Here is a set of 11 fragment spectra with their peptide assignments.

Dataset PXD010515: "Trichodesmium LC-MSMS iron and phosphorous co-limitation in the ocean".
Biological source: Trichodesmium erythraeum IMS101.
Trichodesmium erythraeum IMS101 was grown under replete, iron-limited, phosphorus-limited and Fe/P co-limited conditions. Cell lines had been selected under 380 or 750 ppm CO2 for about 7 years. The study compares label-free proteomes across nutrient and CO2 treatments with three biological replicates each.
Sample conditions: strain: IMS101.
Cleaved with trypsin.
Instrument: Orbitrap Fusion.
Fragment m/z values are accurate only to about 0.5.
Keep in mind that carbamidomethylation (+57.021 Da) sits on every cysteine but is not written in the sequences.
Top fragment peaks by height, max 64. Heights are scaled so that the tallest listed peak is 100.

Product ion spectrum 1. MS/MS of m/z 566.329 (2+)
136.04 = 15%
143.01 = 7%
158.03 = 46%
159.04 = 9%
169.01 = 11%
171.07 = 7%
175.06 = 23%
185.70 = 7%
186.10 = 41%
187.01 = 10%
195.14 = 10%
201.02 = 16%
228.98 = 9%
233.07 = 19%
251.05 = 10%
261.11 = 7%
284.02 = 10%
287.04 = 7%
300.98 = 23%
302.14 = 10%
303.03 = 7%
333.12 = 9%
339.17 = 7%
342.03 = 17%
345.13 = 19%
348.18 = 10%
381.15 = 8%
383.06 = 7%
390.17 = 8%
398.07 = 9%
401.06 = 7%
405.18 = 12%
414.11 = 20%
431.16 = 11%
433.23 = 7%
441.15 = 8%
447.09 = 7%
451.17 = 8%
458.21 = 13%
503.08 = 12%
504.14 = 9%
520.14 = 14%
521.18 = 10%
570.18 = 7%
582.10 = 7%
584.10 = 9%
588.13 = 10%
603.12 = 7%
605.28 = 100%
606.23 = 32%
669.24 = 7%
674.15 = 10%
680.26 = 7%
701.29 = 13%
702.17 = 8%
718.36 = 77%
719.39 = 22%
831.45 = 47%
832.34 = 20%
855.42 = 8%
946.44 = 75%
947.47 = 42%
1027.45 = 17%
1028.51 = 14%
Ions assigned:
605.28 → y5
718.36 → y6
946.44 → y8
831.45 → y7
158.03 → a2
947.47 → y8 iso1
186.10 → b2
606.23 → y5 iso1
175.06 → y1
300.98 → b3
719.39 → y6 iso1
414.11 → b4
832.34 → y7 iso1
345.13 → y3
458.21 → y4
169.01 → b2-NH3
674.15 → b6
284.02 → b3-NH3
441.15 → y4-NH3
Sequences that fit:
1. NADLIFLGIR, 0.99

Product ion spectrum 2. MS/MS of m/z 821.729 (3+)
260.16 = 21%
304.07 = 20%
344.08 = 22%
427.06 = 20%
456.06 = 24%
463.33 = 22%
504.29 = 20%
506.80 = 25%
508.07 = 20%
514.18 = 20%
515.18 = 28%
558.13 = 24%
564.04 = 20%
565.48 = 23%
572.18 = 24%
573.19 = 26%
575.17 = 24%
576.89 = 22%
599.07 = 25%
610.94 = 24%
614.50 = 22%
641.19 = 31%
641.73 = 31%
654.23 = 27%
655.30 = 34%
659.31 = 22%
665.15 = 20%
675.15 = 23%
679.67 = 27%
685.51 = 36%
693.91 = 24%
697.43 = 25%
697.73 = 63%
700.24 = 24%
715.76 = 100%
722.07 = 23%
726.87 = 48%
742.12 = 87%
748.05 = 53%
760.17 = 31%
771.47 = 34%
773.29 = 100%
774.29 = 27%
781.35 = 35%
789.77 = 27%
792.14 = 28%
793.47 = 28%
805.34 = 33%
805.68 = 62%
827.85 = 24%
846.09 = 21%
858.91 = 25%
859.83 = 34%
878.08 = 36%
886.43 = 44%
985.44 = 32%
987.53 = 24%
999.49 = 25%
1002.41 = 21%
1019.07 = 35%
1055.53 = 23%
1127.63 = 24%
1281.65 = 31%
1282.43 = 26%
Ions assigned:
773.29 → y7
697.73 → b13 2+
886.43 → y8
774.29 → y7 iso1
789.77 → b15 2+
999.49 → y9
1127.63 → y11
575.17 → y5
722.07 → y14 2+
659.31 → y6-NH3
846.09 → b16 2+
260.16 → y2
508.07 → b4
Sequences that fit:
1. M(+15.99)CAETIVEASNNGAIIPTEADLK, 0.90

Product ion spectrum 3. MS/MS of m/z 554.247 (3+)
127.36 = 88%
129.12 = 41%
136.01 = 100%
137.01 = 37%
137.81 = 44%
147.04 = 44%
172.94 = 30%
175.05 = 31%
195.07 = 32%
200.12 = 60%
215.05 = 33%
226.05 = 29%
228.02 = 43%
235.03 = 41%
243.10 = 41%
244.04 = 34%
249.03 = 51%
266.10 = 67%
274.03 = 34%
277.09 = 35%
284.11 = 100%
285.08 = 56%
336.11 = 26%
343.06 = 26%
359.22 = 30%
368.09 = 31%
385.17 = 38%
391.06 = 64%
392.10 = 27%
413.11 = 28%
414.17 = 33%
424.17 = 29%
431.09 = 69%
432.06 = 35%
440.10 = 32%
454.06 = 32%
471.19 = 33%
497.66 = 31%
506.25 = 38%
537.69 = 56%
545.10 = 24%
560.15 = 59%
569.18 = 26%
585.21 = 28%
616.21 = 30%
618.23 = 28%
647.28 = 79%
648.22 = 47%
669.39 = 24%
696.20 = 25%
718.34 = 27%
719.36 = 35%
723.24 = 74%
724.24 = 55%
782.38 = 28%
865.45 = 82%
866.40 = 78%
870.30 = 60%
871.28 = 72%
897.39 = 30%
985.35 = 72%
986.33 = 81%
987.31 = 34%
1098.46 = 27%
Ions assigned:
284.11 → y2
136.01 → imm(Y)
723.24 → y5
985.35 → y7
431.09 → y3
266.10 → y2-H2O
870.30 → y6
560.15 → y4
147.04 → y1
172.94 → b2
616.21 → b10 2+
413.11 → y3-H2O
1098.46 → y8
545.10 → b5-H2O
Sequences that fit:
1. GDFENLDFYEFHK, 0.99

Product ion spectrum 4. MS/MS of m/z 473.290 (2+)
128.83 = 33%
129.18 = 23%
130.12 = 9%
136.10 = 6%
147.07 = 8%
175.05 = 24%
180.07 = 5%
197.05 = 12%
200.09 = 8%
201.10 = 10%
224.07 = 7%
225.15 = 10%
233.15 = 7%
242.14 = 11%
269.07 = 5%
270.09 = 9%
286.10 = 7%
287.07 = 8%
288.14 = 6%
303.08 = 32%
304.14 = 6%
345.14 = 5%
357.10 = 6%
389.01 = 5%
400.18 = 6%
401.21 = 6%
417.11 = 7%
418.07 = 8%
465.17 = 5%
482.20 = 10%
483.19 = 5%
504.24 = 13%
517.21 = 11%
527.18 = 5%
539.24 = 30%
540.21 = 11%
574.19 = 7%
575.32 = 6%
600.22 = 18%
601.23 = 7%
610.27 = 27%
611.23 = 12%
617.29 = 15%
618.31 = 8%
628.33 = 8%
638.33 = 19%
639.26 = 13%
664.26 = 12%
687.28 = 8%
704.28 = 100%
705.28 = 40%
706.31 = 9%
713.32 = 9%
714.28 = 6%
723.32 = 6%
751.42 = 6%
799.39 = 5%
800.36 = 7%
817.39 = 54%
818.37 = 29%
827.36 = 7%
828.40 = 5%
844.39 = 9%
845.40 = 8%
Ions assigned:
704.28 → y6
817.39 → y7
705.28 → y6 iso1
818.37 → y7 iso1
175.05 → y1
617.29 → y5
504.24 → y4
242.14 → b2
225.15 → b2-NH3
687.28 → y6-NH3
287.07 → y2-NH3
800.36 → y7-NH3
224.07 → b2-H2O
286.10 → y2-H2O
417.11 → y3
304.14 → y2
799.39 → y7-H2O
Sequences that fit:
1. KLSLSLER, 0.99

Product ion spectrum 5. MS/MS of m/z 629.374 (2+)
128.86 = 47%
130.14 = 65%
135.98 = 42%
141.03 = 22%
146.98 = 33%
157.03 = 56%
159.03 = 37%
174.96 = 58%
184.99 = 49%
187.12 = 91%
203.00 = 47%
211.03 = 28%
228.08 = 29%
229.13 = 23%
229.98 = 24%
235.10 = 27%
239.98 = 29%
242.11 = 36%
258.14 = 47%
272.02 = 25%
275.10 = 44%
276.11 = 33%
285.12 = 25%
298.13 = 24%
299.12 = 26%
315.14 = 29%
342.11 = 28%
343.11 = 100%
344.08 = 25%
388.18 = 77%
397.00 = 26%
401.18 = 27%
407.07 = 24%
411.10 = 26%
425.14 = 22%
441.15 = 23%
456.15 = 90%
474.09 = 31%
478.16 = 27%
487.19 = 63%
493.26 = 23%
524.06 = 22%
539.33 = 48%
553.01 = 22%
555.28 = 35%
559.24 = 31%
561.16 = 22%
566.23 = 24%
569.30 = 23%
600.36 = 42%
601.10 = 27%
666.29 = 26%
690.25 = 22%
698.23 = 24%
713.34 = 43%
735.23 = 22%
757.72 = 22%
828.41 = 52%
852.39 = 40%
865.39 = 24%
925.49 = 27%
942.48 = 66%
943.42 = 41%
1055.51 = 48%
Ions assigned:
388.18 → y3
942.48 → y8
487.19 → y4
174.96 → a2
828.41 → y7
184.99 → b2-H2O
1055.51 → y9
203.00 → b2
275.10 → y2
713.34 → y6
600.36 → y5
943.42 → y8 iso1
852.39 → b8-H2O
146.98 → y1
925.49 → y8-NH3
298.13 → b3-H2O
Sequences that fit:
1. TTINDLLVLQK, 0.99

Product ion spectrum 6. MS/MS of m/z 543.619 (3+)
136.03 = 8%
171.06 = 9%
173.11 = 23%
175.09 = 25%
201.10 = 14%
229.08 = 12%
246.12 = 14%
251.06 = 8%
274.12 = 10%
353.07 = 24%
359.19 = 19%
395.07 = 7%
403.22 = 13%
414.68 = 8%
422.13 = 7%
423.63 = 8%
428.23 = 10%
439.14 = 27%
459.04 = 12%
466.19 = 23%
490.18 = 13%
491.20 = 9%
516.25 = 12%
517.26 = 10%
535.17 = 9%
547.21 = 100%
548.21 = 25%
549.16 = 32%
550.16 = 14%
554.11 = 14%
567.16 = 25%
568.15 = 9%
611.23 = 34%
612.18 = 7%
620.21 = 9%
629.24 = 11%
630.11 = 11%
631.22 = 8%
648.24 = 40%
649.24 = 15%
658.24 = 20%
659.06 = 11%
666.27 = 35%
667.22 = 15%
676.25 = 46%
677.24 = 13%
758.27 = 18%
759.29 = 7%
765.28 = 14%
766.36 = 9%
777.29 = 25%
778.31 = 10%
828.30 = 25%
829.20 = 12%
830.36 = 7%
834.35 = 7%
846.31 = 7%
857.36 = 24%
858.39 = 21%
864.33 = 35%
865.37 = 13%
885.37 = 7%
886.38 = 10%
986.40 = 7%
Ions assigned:
547.21 → y5
676.25 → y6
648.24 → b6-H2O
864.33 → y8
666.27 → b6
549.16 → b5-H2O
175.09 → y1
548.21 → y5 iso1
777.29 → y7
567.16 → b5
353.07 → b3
466.19 → b4
658.24 → y6-H2O
359.19 → y3
667.22 → b6 iso1
246.12 → y2
765.28 → b7
677.24 → y6 iso1
865.37 → y8 iso1
490.18 → y4
229.08 → y2-NH3
659.06 → y6-H2O iso1
778.31 → y7 iso1
274.12 → y5 2+
568.15 → b5 iso1
834.35 → b8-H2O
846.31 → y8-H2O
Sequences that fit:
1. NTHITVVSTEGMIAR, 0.99

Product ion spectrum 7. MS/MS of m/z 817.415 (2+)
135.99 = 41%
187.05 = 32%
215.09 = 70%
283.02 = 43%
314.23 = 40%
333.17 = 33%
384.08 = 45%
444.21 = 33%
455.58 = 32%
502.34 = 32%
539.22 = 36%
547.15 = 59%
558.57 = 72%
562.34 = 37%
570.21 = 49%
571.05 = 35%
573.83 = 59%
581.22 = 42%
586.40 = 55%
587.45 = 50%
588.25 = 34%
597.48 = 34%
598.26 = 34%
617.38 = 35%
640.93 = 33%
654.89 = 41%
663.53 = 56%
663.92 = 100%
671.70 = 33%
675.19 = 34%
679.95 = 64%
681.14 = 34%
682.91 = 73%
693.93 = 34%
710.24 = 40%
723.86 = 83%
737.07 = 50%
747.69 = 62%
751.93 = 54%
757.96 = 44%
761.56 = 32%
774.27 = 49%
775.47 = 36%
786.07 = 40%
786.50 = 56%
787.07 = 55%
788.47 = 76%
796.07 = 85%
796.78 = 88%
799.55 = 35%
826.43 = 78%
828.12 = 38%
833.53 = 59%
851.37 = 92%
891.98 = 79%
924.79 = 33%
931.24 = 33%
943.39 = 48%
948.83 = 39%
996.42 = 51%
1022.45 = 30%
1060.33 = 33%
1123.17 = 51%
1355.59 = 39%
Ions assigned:
215.09 → b2
314.23 → b3
1060.33 → y9
187.05 → a2
Sequences that fit:
1. TIVFISHDM(+15.99)QEGLK, 0.85

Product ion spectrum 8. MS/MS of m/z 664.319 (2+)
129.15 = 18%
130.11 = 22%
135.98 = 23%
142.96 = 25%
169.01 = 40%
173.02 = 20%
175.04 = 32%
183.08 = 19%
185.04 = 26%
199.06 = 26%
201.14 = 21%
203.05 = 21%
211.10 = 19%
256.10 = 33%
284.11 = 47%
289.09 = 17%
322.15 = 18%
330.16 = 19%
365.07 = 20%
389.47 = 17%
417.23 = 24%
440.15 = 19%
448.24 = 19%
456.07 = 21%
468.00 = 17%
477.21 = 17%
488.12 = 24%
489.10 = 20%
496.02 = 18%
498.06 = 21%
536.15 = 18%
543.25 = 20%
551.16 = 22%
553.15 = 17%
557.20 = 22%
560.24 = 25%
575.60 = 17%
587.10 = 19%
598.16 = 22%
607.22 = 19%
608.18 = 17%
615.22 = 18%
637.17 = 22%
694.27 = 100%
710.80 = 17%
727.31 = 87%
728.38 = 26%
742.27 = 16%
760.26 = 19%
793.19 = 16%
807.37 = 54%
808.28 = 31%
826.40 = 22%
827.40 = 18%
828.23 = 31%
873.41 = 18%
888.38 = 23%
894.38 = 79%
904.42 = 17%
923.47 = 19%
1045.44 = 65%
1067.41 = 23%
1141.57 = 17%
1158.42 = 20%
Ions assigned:
694.27 → y6
894.38 → y8
807.37 → y7
169.01 → b2-H2O
256.10 → b3-H2O
175.04 → y1
808.28 → y7 iso1
607.22 → y5
322.15 → y2
1141.57 → y10
477.21 → y4-NH3
Sequences that fit:
1. ADSCSISIATFR, 0.99

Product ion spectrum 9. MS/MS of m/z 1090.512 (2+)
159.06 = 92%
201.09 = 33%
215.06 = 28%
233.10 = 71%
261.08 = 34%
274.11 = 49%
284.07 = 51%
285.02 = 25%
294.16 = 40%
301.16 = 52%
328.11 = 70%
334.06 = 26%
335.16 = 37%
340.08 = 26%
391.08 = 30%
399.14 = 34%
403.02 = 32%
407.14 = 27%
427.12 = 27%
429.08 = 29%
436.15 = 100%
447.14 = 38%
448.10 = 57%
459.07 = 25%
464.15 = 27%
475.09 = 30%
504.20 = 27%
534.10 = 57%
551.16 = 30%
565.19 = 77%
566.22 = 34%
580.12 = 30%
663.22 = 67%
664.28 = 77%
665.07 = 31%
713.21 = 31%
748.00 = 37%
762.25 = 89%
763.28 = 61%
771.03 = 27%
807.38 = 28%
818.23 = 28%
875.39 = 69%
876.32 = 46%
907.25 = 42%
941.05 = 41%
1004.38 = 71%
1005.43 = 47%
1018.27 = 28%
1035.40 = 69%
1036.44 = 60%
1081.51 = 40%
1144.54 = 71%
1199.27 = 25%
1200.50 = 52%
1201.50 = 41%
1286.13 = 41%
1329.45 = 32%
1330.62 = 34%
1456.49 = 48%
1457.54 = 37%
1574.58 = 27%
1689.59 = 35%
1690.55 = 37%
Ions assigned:
436.15 → y4
159.06 → imm(W)
664.28 → y6
565.19 → y5
233.10 → a2
1035.40 → y10
1456.49 → y14
907.25 → y8
1081.51 → parent-H2O 2+
294.16 → y2
447.14 → b3
1457.54 → y14 iso1
566.22 → y5 iso1
261.08 → b2
429.08 → b3-H2O
Sequences that fit:
1. LFWNYGSNYGANEVEAAFK, 0.99

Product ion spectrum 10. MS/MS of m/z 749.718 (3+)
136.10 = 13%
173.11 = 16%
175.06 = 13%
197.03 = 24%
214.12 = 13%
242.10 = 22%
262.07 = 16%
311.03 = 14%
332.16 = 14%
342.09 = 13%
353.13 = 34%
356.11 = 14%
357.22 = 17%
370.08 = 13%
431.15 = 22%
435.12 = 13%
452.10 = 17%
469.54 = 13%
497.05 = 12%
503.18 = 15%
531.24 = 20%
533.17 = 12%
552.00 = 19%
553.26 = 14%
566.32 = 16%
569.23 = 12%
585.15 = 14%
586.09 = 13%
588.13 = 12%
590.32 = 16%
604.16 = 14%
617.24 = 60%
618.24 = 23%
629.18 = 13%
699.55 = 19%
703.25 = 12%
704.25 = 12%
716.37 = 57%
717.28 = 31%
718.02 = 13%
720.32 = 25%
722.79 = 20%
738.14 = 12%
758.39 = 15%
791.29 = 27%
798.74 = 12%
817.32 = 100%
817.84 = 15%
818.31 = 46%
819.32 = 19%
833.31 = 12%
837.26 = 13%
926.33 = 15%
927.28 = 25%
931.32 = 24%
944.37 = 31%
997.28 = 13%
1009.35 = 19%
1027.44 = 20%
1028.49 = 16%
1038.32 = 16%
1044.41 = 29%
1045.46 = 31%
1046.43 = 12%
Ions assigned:
817.32 → y7
617.24 → y5
716.37 → y6
353.13 → b3-NH3
944.37 → b9
717.28 → y6 iso1
1044.41 → y9
618.24 → y5 iso1
242.10 → b2
1027.44 → y9-NH3
262.07 → y2
1028.49 → y9-NH3 iso1
926.33 → b9-H2O
503.18 → y4
553.26 → b5-NH3
175.06 → y1
214.12 → a2
342.09 → a3
370.08 → b3
Sequences that fit:
1. QIQVTTDTGMQNLTVNLQSR, 0.99

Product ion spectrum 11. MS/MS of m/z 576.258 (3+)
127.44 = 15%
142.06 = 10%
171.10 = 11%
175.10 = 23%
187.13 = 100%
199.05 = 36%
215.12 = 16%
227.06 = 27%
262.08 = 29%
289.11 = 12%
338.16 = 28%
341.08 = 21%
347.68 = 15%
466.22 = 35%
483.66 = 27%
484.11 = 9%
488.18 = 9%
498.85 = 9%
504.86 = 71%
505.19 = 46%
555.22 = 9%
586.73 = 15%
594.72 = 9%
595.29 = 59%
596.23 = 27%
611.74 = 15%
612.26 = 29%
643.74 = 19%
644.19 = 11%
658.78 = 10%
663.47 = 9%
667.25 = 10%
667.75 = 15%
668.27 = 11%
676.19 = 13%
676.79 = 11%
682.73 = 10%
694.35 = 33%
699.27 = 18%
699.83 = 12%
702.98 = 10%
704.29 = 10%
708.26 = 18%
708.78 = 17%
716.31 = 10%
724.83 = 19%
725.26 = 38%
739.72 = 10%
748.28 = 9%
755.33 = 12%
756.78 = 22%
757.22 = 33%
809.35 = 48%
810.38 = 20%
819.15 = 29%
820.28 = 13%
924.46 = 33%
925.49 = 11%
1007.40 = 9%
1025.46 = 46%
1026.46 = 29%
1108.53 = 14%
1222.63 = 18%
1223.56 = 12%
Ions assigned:
187.13 → a2
595.29 → y4
809.35 → y6
505.19 → y12 3+
1025.46 → y8
466.22 → y3
694.35 → y5
757.22 → y12 2+
924.46 → y7
1026.46 → y8 iso1
338.16 → y2
596.23 → y4 iso1
175.10 → y1
810.38 → y6 iso1
643.74 → y10 2+
708.26 → y11 2+
215.12 → b2
586.73 → y9 2+
347.68 → y5 2+
925.49 → y7 iso1
555.22 → b5
Sequences that fit:
1. DVPENM(+15.99)TDDVEKYR, 0.99